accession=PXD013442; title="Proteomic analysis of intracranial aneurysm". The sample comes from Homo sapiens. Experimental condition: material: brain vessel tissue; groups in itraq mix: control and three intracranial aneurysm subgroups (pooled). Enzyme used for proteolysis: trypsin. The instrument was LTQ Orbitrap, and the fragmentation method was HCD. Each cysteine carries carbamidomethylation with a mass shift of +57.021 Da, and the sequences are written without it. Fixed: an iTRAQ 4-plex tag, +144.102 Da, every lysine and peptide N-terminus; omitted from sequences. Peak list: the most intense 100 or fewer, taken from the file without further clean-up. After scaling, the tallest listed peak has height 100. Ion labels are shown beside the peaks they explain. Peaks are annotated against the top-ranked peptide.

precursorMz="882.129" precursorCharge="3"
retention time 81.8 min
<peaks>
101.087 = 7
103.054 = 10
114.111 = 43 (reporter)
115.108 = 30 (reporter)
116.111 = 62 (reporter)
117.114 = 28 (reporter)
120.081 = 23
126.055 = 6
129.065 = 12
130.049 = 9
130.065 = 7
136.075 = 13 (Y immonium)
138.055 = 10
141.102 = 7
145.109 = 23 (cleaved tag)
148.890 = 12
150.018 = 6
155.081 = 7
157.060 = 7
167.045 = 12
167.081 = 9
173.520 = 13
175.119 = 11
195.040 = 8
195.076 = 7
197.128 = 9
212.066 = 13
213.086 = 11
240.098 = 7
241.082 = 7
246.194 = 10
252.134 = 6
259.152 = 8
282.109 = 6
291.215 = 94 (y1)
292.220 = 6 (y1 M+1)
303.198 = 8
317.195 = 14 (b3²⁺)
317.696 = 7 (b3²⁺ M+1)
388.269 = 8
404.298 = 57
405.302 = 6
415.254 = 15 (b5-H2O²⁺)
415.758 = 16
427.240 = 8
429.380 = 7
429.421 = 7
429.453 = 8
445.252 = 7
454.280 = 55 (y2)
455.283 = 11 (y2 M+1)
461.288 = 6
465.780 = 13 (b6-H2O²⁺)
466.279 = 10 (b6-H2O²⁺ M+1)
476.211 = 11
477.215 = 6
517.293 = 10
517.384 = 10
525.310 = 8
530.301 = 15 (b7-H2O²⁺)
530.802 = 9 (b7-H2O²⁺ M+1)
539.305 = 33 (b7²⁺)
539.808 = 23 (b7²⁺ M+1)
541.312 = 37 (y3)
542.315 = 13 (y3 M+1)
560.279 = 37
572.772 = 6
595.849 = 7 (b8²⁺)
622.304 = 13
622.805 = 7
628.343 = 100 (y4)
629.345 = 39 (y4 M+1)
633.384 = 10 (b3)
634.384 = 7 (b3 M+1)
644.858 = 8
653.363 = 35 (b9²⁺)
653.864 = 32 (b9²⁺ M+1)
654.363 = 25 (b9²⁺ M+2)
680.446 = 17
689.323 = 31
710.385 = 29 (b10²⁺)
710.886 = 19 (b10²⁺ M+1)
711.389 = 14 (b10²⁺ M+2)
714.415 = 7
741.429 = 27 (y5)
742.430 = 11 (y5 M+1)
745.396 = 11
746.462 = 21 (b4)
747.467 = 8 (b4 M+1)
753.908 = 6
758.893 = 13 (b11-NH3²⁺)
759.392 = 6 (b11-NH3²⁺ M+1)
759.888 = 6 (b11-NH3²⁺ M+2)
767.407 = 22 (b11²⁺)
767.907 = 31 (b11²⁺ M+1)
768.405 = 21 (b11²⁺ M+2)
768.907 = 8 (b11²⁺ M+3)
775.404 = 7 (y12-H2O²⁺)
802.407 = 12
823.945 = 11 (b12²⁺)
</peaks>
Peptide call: SKELTTEIDNNIEQISSYK
Confidence in the match: 0.90
Molecular formula: C106[13C]9H190N27[15N]3O40 | Share of listed intensity explained: 64% | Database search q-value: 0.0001 | Protein match: Keratin, type I cytoskeletal 10 (KRT10, P13645) | Location: 344-362 | Taxon: Homo sapiens | Order taken from the database: S1-E3, T5-E7, E13-Q14